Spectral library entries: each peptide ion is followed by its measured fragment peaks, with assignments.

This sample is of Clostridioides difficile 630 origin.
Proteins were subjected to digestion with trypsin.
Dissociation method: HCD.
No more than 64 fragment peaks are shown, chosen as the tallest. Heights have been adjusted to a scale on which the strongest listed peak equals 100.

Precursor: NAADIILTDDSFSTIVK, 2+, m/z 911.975
106.837 : 7
120.115 : 7
141.522 : 7
158.093 : 13 (a2)
186.087 : 56 (b2)
246.181 : 8 (y2)
257.125 : 11 (b3)
355.129 : 7 (b4-NH3)
372.151 : 100 (b4)
440.215 : 12
475.799 : 8
485.235 : 39 (b5)
553.296 : 9
598.322 : 8 (b6)
694.414 : 8 (y6)
781.445 : 11 (y7)
849.361 : 9
1011.501 : 11 (y9)
1112.530 : 56
1225.619 : 66 (y11)
1338.716 : 15 (y12)
1339.711 : 41
1415.290 : 9
Match probability: 99%

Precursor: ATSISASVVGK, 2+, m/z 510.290
100.076 : 7
110.060 : 8
127.087 : 8
129.102 : 11 (y1-H2O)
136.075 : 6
145.097 : 28 (a2)
147.113 : 8 (y1)
155.081 : 6 (b2-H2O)
173.092 : 8 (b2)
173.129 : 26
186.501 : 6
190.961 : 5
204.134 : 22 (y2)
215.125 : 7
224.103 : 11
237.102 : 6
237.121 : 100
242.113 : 27 (b3-H2O)
300.058 : 5
303.203 : 21 (y3)
309.126 : 5
415.240 : 6 (y9-H2O++)
489.301 : 7 (y5)
560.341 : 20 (y6)
647.373 : 63 (y7)
722.417 : 12
760.459 : 8 (y8)
772.365 : 5
847.488 : 34 (y9)
901.443 : 5
Match probability: 99%

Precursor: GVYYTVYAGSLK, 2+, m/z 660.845
119.049 : 3
129.102 : 25 (a2)
130.086 : 1 (y1-NH3)
136.076 : 100 (Y immonium)
136.084 : 2
147.113 : 6 (y1)
155.117 : 1
157.097 : 7 (b2)
157.133 : 2
164.070 : 1
173.129 : 2 (TV-CO internal)
188.441 : 1
195.737 : 1
201.124 : 1 (TV internal)
211.842 : 1
237.486 : 1
240.133 : 2
247.483 : 1
260.196 : 2 (y2)
275.139 : 5
299.139 : 19 (YY-CO internal)
320.160 : 12 (b3)
327.133 : 6 (YY internal)
344.183 : 1
346.174 : 3
347.226 : 4 (y3)
378.810 : 1
391.195 : 2 (VYAG internal)
393.214 : 2
404.251 : 10 (y4)
410.170 : 2
429.185 : 1
474.232 : 1
475.289 : 10 (y5)
492.254 : 1
561.263 : 2
573.957 : 1
579.284 : 2
638.351 : 22 (y6)
723.401 : 1
737.420 : 15 (y7)
802.424 : 2
820.454 : 1 (y8-H2O)
838.466 : 33 (y8)
865.898 : 1
983.509 : 2
984.536 : 2
1001.530 : 19 (y9)
1164.597 : 7 (y10)
Match probability: 99%

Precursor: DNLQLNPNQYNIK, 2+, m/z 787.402
128.929 : 7
185.056 : 9
209.604 : 7
213.051 : 8 (b2-NH3)
215.139 : 9
230.077 : 100 (b2)
241.502 : 9
242.150 : 16 (LQ internal)
341.802 : 9
343.163 : 56 (b3)
356.833 : 8
360.188 : 12
454.202 : 12 (NPNQ internal)
491.046 : 8
537.303 : 15 (y4)
567.283 : 9 (b5-NH3)
665.133 : 13
714.611 : 10
876.454 : 87 (y7)
990.501 : 44 (y8)
1068.712 : 9
1103.586 : 29 (y9)
1459.209 : 10
Match probability: 99%